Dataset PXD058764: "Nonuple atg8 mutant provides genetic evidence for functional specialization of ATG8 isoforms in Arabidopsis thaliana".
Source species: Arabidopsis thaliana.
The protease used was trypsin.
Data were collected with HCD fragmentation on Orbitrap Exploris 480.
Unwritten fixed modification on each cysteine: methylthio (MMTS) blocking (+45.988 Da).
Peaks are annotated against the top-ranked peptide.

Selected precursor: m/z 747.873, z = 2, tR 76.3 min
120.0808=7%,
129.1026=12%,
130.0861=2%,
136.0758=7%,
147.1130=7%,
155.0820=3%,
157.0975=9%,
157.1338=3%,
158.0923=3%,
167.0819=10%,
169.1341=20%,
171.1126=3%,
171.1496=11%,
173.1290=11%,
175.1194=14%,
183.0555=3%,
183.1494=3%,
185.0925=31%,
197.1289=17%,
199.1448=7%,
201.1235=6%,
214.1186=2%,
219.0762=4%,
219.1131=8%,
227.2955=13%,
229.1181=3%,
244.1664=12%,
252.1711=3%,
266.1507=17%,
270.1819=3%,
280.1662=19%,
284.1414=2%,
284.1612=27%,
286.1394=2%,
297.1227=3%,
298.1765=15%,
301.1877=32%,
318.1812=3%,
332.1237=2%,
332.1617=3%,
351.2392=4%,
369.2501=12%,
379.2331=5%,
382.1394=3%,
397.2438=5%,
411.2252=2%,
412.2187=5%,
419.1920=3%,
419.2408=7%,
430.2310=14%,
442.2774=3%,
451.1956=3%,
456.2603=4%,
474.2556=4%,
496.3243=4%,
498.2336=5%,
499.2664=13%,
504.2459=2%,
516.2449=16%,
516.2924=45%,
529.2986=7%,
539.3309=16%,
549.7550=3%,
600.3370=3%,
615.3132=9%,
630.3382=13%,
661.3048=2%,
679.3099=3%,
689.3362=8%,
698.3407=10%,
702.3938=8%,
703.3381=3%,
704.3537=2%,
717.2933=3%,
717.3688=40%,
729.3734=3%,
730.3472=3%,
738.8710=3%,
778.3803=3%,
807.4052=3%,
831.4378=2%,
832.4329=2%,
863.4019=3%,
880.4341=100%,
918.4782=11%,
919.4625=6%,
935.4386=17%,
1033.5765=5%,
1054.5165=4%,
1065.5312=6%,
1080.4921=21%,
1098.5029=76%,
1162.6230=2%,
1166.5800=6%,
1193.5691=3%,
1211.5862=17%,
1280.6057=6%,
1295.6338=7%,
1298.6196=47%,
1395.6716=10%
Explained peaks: 120.0808 imm(F); 136.0758 imm(Y); 157.0975 internal PS-CO; 158.0923 y1-NH3; 167.0819 internal PS-H2O; 169.1341 a2; 173.1290 internal SI-CO; 175.1194 y1; 185.0925 internal PS; 197.1289 b2; 201.1235 internal SI; 266.1507 b3-H2O; 280.1662 internal PSI-H2O; 284.1612 b3; 298.1765 internal PSI; 332.1617 internal IW(diox); 369.2501 a4; 379.2331 b4-H2O; 382.1394 internal W(diox)Y; 397.2438 b4; 419.1920 internal SIW(diox); 419.2408 y3; 499.2664 y4-NH3; 516.2449 internal PSIW(diox); 516.2924 y4; 549.7550 y8(2+); 615.3132 b5; 630.3382 y5; 679.3099 internal PSIW(diox)Y; 689.3362 y11-H2O(2+); 698.3407 y11(2+); 717.3688 y6; 738.8710 parent-H2O(2+); 778.3803 b6; 863.4019 y7-NH3; 880.4341 y7; 1080.4921 y8-H2O; 1098.5029 y8; 1193.5691 y9-H2O; 1211.5862 y9; 1280.6057 y10-H2O; 1298.6196 y10; 1395.6716 y11
Likeliest peptide: VPSIW(diox)YSNPPFR
Est. probability: 90%
Modified residues: dioxidation on W5
Molecular formula: C71H99N17O19
Calculated monoisotopic mass: 1493.7303 Da
Matched intensity: 69%
Order not shown by the fragments: P10-F11